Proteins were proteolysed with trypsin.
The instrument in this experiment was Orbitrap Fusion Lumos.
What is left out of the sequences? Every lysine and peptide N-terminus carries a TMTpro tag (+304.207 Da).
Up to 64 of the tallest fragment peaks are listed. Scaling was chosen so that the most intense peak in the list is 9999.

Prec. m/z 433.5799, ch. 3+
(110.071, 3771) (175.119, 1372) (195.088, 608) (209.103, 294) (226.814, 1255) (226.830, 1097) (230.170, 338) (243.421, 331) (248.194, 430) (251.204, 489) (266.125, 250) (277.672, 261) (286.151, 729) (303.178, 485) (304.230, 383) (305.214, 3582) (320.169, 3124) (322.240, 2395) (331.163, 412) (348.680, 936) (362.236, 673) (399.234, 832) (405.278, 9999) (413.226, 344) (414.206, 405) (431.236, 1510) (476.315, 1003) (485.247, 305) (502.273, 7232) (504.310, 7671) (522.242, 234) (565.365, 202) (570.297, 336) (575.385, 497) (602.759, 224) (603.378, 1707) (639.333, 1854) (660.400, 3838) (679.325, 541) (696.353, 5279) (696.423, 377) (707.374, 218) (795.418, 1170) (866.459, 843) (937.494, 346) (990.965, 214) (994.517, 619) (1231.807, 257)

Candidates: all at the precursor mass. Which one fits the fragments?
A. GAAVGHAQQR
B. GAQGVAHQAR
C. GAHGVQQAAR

It is A, GAAVGHAQQR. Ion types: b and y; matched: 16 for A, 4 for B and 4 for C.

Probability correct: 99%
What each peak is:
immonium H: 110.07
y1: 175.12
GH internal: 195.09
HA internal: 209.10
GHA internal: 266.13
y2-NH3: 286.15
y2: 303.18
whole tag: 305.21
y5²⁺: 320.17
y6²⁺: 348.68
b1: 362.24
b6²⁺: 399.23
a2: 405.28
y3-H2O: 413.23
y3-NH3: 414.21
y3: 431.24
a3: 476.32
y4-NH3: 485.25
y4: 502.27
b3: 504.31
a4: 575.39
b4: 603.38
y5: 639.33
b5: 660.40
y6-NH3: 679.33
y6: 696.35
y7: 795.42
y8: 866.46
y9: 937.49